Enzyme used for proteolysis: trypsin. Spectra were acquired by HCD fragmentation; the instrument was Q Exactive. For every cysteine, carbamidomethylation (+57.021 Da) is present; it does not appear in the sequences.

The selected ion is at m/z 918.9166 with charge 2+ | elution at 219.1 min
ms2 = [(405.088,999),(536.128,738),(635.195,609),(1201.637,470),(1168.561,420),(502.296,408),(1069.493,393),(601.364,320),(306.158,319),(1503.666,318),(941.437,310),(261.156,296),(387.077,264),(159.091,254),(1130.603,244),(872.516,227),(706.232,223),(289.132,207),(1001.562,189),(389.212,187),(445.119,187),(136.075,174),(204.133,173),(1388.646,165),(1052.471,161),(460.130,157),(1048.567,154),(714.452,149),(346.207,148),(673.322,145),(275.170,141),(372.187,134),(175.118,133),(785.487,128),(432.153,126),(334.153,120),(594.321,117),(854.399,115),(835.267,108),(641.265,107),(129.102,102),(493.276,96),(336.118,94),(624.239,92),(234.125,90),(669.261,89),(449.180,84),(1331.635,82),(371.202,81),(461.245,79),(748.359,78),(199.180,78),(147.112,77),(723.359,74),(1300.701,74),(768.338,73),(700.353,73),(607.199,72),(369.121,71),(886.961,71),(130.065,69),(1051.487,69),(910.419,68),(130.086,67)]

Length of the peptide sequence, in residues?
Residues: 16.

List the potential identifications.
WFDGYVQSMETFAAGK (99%)

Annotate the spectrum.
* 1168.561 = y11
* 1069.493 = y10
* 306.158 = a2
* 1503.666 = y14
* 941.437 = y9
* 159.091 = imm(W)
* 136.075 = imm(Y)
* 204.133 = y2
* 1388.646 = y13
* 1052.471 = y10-NH3
* 346.207 = y4
* 275.170 = y3
* 334.153 = b2
* 594.321 = y6
* 854.399 = y8
* 641.265 = a5
* 129.102 = y1-H2O
* 493.276 = y5
* 336.118 = internal-DGY
* 669.261 = b5
* 449.180 = b3
* 1331.635 = y12
* 147.112 = y1
* 723.359 = y7
* 768.338 = b6
* 1051.487 = y10-H2O
* 130.086 = y1-NH3

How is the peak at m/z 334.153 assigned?
m/z 334.153 is due to b2, that is, the first 2 residues (WF), charge 1+.

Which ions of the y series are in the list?
y1, y2, y3, y4, y5, y6, y7, y8, y9, y10, y11, y12, y13 and y14.

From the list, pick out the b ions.
b2, b3, b5 and b6.

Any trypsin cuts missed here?
Zero.